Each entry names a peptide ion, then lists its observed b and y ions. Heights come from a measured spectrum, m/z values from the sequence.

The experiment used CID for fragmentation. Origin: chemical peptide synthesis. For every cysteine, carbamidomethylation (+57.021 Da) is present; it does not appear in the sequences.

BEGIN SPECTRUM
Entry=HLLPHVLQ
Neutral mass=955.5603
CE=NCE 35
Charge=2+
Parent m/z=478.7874
              peak        mass/charge relative abundance         assignment
                 1            147.076                100                y1+
                 2            251.150                260                b2+
                 3            260.160                320                y2+
                 4            299.677                320               b5++
                 5            349.211                989               b6++
                 6            359.229                 60                y3+
                 7            364.234                130                b3+
                 8            405.753                999               b7++
                 9            410.258                 40               y7++
                10            461.287                290                b4+
                11            496.288                 40                y4+
                12            593.341                160                y5+
                13            598.346                190                b5+
                14            697.414                400                b6+
                15            706.425                270                y6+
                16            810.498                220                b7+
                17            819.509                 70                y7+
END SPECTRUM

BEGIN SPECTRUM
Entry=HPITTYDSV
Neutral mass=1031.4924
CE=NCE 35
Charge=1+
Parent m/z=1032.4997
              peak        mass/charge relative abundance         assignment
                 1            348.203                141                b3+
                 2            449.251                 84                b4+
                 3            483.209                 70                y4+
                 4            550.298                113                b5+
                 5            584.256                 98                y5+
                 6            685.304                155                y6+
                 7            713.362                239                b6+
                 8            798.388                633                y7+
                 9            828.389                703                b7+
                10            895.441                999                y8+
                11            915.421                900                b8+
END SPECTRUM

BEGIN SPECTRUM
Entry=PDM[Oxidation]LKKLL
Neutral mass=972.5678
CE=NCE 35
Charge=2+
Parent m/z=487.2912
              peak        mass/charge relative abundance         assignment
                 1            213.087                103                b2+
                 2            245.186                103                y2+
                 3            360.122                 69                b3+
                 4            365.202                138               b6++
                 5            373.281                155                y3+
                 6            381.251                276               y6++
                 7            421.744                999               b7++
                 8            438.765                138               y7++
                 9            473.206                 86                b4+
                10            501.376                 34                y4+
                11            601.301                 69                b5+
                12            614.460                 52                y5+
                13            729.396                155                b6+
                14            761.495                 86                y6+
                15            842.480                 69                b7+
                16            876.522                 34                y7+
END SPECTRUM

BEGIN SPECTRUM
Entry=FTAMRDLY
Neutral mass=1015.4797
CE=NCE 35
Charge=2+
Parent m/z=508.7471
              peak        mass/charge relative abundance         assignment
                 1            182.081                300                y1+
                 2            249.123                310                b2+
                 3            295.165                 40                y2+
                 4            320.160                 30                b3+
                 5            349.171                 10               y5++
                 6            361.668                 10               b6++
                 7            384.689                 50               y6++
                 8            410.192                 20                y3+
                 9            418.210                190               b7++
                10            435.213                 30               y7++
                11            451.201                100                b4+
                12            566.293                120                y4+
                13            607.302                 60                b5+
                14            697.334                180                y5+
                15            722.329                 50                b6+
                16            768.371                999                y6+
                17            835.413                629                b7+
                18            869.419                 60                y7+
END SPECTRUM

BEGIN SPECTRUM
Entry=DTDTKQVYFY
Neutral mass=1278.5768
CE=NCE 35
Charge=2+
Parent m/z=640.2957
              peak        mass/charge relative abundance         assignment
                 1            182.081                 40                y1+
                 2            217.082                 30                b2+
                 3            329.150                619                y2+
                 4            332.109                 10                b3+
                 5            345.159                 10               b6++
                 6            433.157                 70                b4+
                 7            476.225                 90               b8++
                 8            492.213                330                y3+
                 9            532.258                 50               y8++
                10            549.759                999               b9++
                11            561.251                 50                b5+
                12            591.281                 50                y4+
                13            689.310                 50                b6+
                14            719.340                 60                y5+
                15            788.378                549                b7+
                16            847.435                 60                y6+
                17            948.483                 30                y7+
                18            951.442                989                b8+
                19           1063.510                 80                y8+
                20           1098.510                490                b9+
END SPECTRUM

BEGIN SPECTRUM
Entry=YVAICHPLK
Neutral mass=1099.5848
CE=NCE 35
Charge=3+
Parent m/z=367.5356
              peak        mass/charge relative abundance         assignment
                 1            263.139                200                b2+
                 2            327.673                 30               y5++
                 3            334.176                 10                b3+
                 4            357.250                 30                y3+
                 5            384.215                 50               y6++
                 6            419.734                999               y7++
                 7            421.205                 10               b7++
                 8            469.268                140               y8++
                 9            494.309                 10                y4+
                10            654.339                 50                y5+
END SPECTRUM

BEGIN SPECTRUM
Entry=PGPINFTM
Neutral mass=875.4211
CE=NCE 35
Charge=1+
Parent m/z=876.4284
              peak        mass/charge relative abundance         assignment
                 1            252.134                 20                b3+
                 2            365.218                430                b4+
                 3            479.261                290                b5+
                 4            512.217                110                y4+
                 5            625.301                 20                y5+
                 6            626.330                679                b6+
                 7            722.354                999                y6+
                 8            727.377                420                b7+
                 9            779.376                190                y7+
END SPECTRUM

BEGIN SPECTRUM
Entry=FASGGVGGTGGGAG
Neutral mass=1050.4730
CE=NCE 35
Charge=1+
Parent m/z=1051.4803
              peak        mass/charge relative abundance         assignment
                 1            419.188                 45                y6+
                 2            476.210                 91                y7+
                 3            519.256                 45                b6+
                 4            533.231                704                y8+
                 5            576.278                 68                b7+
                 6            632.300                136                y9+
                 7            633.299                 68                b8+
                 8            689.321                204               y10+
                 9            734.347                159                b9+
                10            746.343                431               y11+
                11            791.368                 91               b10+
                12            833.375                999               y12+
                13            848.390                159               b11+
                14            904.412                 45               y13+
                15            905.411                182               b12+
                16            976.448                704               b13+
END SPECTRUM

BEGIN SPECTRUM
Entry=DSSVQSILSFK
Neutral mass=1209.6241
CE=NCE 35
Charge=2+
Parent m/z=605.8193
              peak        mass/charge relative abundance         assignment
                 1            203.066                 30                b2+
                 2            290.098                 40                b3+
                 3            294.181                120                y2+
                 4            381.213                729                y3+
                 5            389.167                140                b4+
                 6            411.740                 20               y7++
                 7            461.274                 30               y8++
                 8            494.297                310                y4+
                 9            504.790                180               y9++
                10            517.225                140                b5+
                11            548.306                 30              y10++
                12            694.413                509                y6+
                13            717.341                100                b7+
                14            822.472                999                y7+
                15            830.425                350                b8+
                16            917.457                100                b9+
                17            921.540                140                y8+
                18           1008.572                180                y9+
                19           1064.526                 40               b10+
END SPECTRUM

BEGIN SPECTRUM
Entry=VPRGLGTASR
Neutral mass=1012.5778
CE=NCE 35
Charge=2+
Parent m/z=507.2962
              peak        mass/charge relative abundance         assignment
                 1            175.119                217                y1+
                 2            197.128                 29                b2+
                 3            262.151                 43                y2+
                 4            333.188                 58                y3+
                 5            341.206                 14               b7++
                 6            353.230                174                b3+
                 7            376.724                 29               b8++
                 8            409.236                608               y8++
                 9            420.240                 29               b9++
                10            434.236                 58                y4+
                11            457.762                463               y9++
                12            491.257                333                y5+
                13            523.335                 58                b5+
                14            580.357                 72                b6+
                15            604.341                130                y6+
                16            661.363                999                y7+
                17            681.404                116                b7+
                18            752.441                290                b8+
                19            817.464                 14                y8+
                20            839.473                348                b9+
END SPECTRUM

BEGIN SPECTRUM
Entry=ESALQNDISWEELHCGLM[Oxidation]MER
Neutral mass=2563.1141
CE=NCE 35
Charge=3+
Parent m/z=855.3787
              peak        mass/charge relative abundance         assignment
                 1            288.119                 10                b3+
                 2            401.203                 10                b4+
                 3            525.220                 20               y8++
                 4            529.262                 10                b5+
                 5            582.237                 40                y4+
                 6            646.283                 50              y10++
                 7            695.321                 10                y5+
                 8            710.805                100              y11++
                 9            752.343                 20                y6+
                10            758.332                 20                b7+
                11            803.844                130              y12++
                12            826.881                 10              b14++
                13            847.360                290              y13++
                14            903.902                190              y14++
                15            912.374                 20                y7+
                16            961.416                290              y15++
                17           1018.437                999              y16++
                18           1049.432                 20                y8+
                19           1065.467                 20              b18++
                20           1082.466                639              y17++
                21           1139.008                180              y18++
                22           1144.527                 10               b10+
                23           1174.527                 90              y19++
                24           1273.570                 10               b11+
END SPECTRUM